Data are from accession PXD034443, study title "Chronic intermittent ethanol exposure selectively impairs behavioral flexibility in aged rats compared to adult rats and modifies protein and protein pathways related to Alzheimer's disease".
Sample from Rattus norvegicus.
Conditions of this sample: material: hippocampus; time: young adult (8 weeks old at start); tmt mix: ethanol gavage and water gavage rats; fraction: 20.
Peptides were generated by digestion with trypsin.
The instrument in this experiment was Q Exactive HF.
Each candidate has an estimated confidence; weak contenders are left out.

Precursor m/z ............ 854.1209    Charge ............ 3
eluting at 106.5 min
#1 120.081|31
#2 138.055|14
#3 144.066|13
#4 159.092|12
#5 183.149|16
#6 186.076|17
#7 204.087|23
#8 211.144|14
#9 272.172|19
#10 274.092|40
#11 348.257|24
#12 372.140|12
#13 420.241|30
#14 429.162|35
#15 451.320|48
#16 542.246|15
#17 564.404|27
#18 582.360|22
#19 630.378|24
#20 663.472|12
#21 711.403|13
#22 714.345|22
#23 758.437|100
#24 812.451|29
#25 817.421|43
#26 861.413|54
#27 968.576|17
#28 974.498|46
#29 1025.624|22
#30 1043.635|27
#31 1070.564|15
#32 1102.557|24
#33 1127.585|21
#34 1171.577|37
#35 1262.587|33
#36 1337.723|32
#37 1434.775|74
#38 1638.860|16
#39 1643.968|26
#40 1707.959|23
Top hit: [TMTpro]-DYMFLQC[Carbamidomethyl]ILFITEMK[TMTpro]
ID confidence: confident
Modifications: a TMTpro tag on the N-terminus, carbamidomethylation on C7 and a TMTpro tag on K15 | Formula: C106[13C]14H188N20[15N]4O30S3 | Precursor mass error: -1.1 ppm | Intensity explained: 31% | Cleavages seen: 10 of 14 | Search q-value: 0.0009 | Species: Rattus norvegicus | Precursor neutral mass: 2559.341 Da
Assignments: 120.081 -> F immonium, 420.241 -> b1, 451.320 -> y1, 582.360 -> y2, 711.403 -> y3, 714.345 -> b3, 812.451 -> y4, 861.413 -> b4, 974.498 -> b5, 1102.557 -> b6, 1262.587 -> b7